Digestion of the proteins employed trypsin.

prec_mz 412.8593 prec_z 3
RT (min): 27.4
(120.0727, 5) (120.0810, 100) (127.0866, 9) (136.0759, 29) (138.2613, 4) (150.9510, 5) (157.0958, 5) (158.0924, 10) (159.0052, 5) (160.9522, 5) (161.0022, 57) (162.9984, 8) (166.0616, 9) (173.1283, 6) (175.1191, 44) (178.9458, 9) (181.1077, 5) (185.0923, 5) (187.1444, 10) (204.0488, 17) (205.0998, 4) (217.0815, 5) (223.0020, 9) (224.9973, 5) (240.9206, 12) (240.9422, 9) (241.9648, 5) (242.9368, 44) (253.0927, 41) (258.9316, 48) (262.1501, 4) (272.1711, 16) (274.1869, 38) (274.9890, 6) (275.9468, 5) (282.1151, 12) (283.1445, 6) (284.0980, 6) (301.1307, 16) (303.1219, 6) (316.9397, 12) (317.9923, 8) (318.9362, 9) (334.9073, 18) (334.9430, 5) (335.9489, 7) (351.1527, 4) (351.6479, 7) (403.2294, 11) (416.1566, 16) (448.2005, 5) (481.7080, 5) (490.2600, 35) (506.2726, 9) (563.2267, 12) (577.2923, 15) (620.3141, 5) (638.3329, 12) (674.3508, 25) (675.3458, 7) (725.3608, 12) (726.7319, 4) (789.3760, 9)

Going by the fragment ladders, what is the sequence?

Charge 3+ and m/z 412.8593 put the neutral mass of the precursor at 1235.556 Da.

y ions, from the C-terminus, starting at water plus a proton (19.018):
y1 175.1191: +156.1013 = R
y2 274.1869: +99.0678 = V
y3 403.2294: +129.0425 = E
y4 490.2600: +87.0306 = S
y5 577.2923: +87.0323 = S
y6 674.3508: +97.0585 = P
y7 789.3760: +115.0252 = D
Beyond the last y ion, up to the whole peptide (MH+): 447.19 = a stretch of undetermined residues

Start at 1.007 (a proton) and follow the b series from the N-terminus:
b? 448.2005: +447.1932 = a stretch of undetermined residues
b? 563.2267: +115.0262 = D

That gives [gap 447.1932]DPSSEVR; these steps do not settle the rest.

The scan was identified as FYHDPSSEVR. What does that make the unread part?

Gap 447.1932 -> FYH (447.191)
Its calculated mass is 1235.557 Da, and the precursor gives 1235.556.

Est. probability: 0.99
Fragment ions: y1 at 175.1191 | y2 at 274.1869 | y3 at 403.2294 | y4 at 490.2600 | y5 at 577.2923 | y6 at 674.3508 | y7 at 789.3760 | b3 at 448.2005 | b4 at 563.2267 | b4^2 at 282.1151 | y1-17 at 158.0924 | a2 at 283.1445 | YHD internal at 416.1566 | imm(F) at 120.0810 | imm(Y) at 136.0759